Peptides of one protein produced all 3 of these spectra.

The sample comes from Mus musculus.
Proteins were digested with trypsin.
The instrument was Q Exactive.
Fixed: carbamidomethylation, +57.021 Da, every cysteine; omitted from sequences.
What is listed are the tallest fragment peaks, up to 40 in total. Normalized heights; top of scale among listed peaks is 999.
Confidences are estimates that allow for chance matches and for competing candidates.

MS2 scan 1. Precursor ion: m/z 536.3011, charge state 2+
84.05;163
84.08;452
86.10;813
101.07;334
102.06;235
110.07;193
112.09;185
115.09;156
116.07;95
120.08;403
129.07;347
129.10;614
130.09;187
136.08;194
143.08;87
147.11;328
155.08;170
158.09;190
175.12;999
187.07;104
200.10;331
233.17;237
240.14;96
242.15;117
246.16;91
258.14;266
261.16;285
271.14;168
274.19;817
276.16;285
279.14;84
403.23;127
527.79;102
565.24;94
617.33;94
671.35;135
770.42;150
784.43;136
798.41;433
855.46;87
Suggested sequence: GAAAIREEVR, secure, 99%
Identified fragments:
* 175.12 = y1 +R
* 274.19 = y2 +V
* 403.23 = y3 +E
* 129.07 = b2 +GA
* 200.10 = b3 +A
* 271.14 = b4 +A
* 798.41 = b8
* 158.09 = y1-NH3
* 671.35 = y5-NH3
* 784.43 = y6-NH3
* 855.46 = y7-NH3
* 101.07 = a2
* 770.42 = a8
* 527.79 = p-NH3^2+
* 115.09 = internal-AA-CO
* 143.08 = internal-AA
* 84.05 = Imm-E-H2O
* 86.10 = Imm-L/I
* 102.06 = Imm-E
* 112.09 = Imm-R-NH3

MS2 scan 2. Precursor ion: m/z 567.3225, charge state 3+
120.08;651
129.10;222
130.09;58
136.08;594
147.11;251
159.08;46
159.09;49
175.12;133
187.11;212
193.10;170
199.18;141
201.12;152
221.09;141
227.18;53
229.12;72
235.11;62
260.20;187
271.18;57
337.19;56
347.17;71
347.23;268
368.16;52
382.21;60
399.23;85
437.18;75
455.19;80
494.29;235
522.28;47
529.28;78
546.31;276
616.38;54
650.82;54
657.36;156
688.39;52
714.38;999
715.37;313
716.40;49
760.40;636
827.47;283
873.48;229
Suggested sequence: KAAQFVDLLGYFSLK, secure, 99%
Identified fragments:
* 147.11 = y1 +K
* 260.20 = y2 +L
* 347.23 = y3 +S
* 494.29 = y4 +F
* 657.36 = y5 +Y
* 714.38 = y6 +G
* 827.47 = y7 +L
* 271.18 = b3 +KAA
* 399.23 = b4 +Q
* 546.31 = b5 +F
* 760.40 = b7 +VD
* 873.48 = b8 +L
* 129.10 = y1-H2O
* 130.09 = y1-NH3
* 382.21 = b4-NH3
* 529.28 = b5-NH3
* 193.10 = internal-GY-CO
* 199.18 = internal-LL-CO
* 201.12 = internal-SL
* 221.09 = internal-GY
* 227.18 = internal-LL
* 229.12 = internal-DL
* 235.11 = internal-FS
* 347.17 = internal-AQF
* 368.16 = internal-GYF
* 455.19 = internal-GYFS
* 120.08 = Imm-F
* 136.08 = Imm-Y

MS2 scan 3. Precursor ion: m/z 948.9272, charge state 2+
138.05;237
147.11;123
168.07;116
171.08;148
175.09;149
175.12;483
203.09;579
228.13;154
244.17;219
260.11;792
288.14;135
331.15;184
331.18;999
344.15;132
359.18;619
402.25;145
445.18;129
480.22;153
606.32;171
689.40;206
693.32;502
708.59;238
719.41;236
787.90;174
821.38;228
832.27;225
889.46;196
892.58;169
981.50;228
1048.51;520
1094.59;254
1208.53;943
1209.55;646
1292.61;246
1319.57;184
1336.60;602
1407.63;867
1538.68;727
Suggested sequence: MAGVMAQCGGLQCMLNR, secure, 99%
Identified fragments:
* 175.12 = y1 +R
* 402.25 = y3 +LN
* 693.32 = y5 +CM
* 821.38 = y6 +Q
* 1048.51 = y9 +GGL
* 1208.53 = y10 +C
* 1336.60 = y11 +Q
* 1407.63 = y12 +A
* 1538.68 = y13 +M
* 203.09 = b2 +MA
* 260.11 = b3 +G
* 359.18 = b4 +V
* 1319.57 = y11-NH3
* 175.09 = a2
* 331.18 = a4
* 228.13 = internal-LN
* 288.14 = internal-GVM
* 331.15 = internal-MAQ

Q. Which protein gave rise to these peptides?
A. E3 ubiquitin-protein ligase UBR4 (Ubr4, A2AN08).